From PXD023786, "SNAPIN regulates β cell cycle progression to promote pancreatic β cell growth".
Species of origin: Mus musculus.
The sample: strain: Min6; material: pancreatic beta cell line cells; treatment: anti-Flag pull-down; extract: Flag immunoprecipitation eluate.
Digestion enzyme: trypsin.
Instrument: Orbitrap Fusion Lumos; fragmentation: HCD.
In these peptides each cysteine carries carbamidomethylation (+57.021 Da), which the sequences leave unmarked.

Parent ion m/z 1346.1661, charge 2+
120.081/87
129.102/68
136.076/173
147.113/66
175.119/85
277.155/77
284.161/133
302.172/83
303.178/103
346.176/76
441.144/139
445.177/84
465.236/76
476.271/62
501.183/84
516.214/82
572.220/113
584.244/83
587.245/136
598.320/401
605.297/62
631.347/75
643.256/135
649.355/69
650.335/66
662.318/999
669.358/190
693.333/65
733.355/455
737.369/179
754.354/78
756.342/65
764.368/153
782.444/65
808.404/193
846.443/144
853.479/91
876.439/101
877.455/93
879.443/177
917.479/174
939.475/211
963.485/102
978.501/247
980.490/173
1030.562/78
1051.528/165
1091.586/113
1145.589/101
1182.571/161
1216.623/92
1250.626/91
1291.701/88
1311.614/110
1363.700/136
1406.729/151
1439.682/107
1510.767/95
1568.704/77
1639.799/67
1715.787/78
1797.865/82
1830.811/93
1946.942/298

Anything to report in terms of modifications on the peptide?
Yes. Mods: oxidation on M22.

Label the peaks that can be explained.
147.113 = y1, 662.318 = y6, 733.355 = y7, 846.443 = y8, 917.479 = y9, 1030.562 = y10, 1145.589 = y11, 1216.623 = y12, 1363.700 = y13, 1510.767 = y14, 1639.799 = y15, 1797.865 = y17, 302.172 = b3, 465.236 = b4, 649.355 = b6, 129.102 = y1-18, 598.320 = y6-64, 669.358 = y7-64, 782.444 = y8-64, 853.479 = y9-64, 284.161 = b3-18, 631.347 = b6-18, 876.439 = b9-18, 963.485 = b10-18, 445.177 = internal APM(+15.99)E, 516.214 = internal PM(+15.99)EAA, 120.081 = Imm-F, 136.076 = Imm-Y

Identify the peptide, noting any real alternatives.
#1 TSLYLASSASAEFFADIALAPM(+15.99)EAAK	very high, 99%

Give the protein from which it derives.
Solute carrier family 25 member 3 (Slc25a3, Q8VEM8), residues 157 to 182.

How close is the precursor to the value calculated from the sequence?
The computed m/z is 1346.1647; the error is therefore +1.0 ppm.

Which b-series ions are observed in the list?
b3, b4 and b6.

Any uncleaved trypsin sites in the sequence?
Missed cleavages: none.